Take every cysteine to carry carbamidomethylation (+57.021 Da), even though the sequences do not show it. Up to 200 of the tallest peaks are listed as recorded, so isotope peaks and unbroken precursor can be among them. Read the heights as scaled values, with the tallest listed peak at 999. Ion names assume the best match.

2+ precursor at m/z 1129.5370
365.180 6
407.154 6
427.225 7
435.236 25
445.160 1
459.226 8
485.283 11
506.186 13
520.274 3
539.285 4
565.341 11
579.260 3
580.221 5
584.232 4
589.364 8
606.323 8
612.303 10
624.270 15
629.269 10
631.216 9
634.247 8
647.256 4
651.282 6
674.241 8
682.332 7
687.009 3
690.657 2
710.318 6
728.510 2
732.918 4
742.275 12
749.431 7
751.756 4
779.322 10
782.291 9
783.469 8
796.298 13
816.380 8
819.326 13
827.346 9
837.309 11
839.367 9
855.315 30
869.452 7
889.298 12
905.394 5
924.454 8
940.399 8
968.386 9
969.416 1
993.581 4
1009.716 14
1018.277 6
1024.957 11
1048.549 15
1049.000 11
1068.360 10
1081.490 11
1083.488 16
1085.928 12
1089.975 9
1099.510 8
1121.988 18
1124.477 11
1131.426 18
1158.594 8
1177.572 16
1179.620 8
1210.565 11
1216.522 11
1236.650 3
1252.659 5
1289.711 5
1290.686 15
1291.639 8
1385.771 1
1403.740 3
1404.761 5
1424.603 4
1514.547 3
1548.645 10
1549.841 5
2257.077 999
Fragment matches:
  855.315 b8
  435.236 y3
  1177.572 y10
  1290.686 y11
  1048.549 y9
  837.309 b8-H2O
  1081.490 b10
  674.241 b7-H2O
  749.431 y6
  1403.740 y12
  1385.771 y12-H2O
Hits:
1. GGETSEMYLIQ(deam)PDSSVKPYR (90%)
Molecular formula: C98H152N24O35S
Theoretical neutral mass: 2257.0573 Da
Mass error: +1.0 ppm
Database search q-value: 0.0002
Precursor neutral mass: 2257.059 Da
Stretches of unproven order: G1-Y8, P12-S14, S15-K17, P18-R20

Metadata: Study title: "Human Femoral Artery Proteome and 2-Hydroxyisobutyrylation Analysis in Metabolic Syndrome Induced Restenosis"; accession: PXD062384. The biological source of the sample is Homo sapiens. Cleaved with trypsin. The data come from timsTOF Pro. Processing: isotope clusters collapsed and converted to charge 1; other peaks left as measured.